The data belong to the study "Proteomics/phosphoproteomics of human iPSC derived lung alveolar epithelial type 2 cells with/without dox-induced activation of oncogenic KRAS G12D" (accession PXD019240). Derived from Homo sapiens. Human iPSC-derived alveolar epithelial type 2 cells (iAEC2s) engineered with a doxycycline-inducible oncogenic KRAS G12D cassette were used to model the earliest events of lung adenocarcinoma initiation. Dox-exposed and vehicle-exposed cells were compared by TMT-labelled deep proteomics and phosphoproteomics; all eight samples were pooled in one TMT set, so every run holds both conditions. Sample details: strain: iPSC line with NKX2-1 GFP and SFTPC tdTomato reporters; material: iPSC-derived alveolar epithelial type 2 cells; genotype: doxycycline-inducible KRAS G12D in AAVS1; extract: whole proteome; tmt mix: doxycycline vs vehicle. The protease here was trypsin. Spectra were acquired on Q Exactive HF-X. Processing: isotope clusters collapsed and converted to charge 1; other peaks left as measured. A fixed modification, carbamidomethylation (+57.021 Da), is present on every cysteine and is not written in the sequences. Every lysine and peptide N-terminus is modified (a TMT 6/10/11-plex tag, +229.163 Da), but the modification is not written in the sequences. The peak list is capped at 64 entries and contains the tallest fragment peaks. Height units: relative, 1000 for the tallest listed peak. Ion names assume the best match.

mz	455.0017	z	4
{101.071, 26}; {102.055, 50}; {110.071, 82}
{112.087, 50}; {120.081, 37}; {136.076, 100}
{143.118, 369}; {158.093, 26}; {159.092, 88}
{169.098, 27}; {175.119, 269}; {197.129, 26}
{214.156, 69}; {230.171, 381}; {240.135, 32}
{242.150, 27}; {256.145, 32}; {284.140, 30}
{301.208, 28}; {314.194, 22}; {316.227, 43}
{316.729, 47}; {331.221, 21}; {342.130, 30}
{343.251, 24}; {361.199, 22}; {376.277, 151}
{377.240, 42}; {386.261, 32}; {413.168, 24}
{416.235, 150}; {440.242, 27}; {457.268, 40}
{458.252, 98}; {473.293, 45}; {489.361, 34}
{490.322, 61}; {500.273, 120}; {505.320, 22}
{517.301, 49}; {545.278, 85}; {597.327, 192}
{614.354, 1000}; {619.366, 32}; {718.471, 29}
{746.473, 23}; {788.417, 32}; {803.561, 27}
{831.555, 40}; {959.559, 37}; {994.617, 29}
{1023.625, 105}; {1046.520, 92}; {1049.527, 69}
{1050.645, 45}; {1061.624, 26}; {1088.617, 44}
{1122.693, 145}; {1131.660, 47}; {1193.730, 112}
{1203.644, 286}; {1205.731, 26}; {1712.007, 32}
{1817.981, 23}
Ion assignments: immonium E 102.055, immonium R-NH3 112.087, y1-NH3 158.093, immonium W 159.092, y1 175.119, tag ion 230.171, PW-CO internal 256.145, PW internal 284.140, b1 301.208, y2-NH3 314.194, y2 331.221, b2 416.235, PWR internal 440.242, KD internal 473.293, y3-NH3 500.273, y3 517.301, b3 545.278, y4-NH3 597.327, y4 614.354, DEWK internal 788.417, b5 1088.617, b6 1203.644
Call: ADEWKDPWRR (prob. 99%)
Monoisotopic mass: 1815.9786 Da
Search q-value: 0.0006
From protein: Zinc finger CCCH domain-containing protein 18 (ZC3H18, Q86VM9)
Species: Homo sapiens
Measured neutral mass: 1815.978 Da
Order not fixed by the main ion series: W4-K5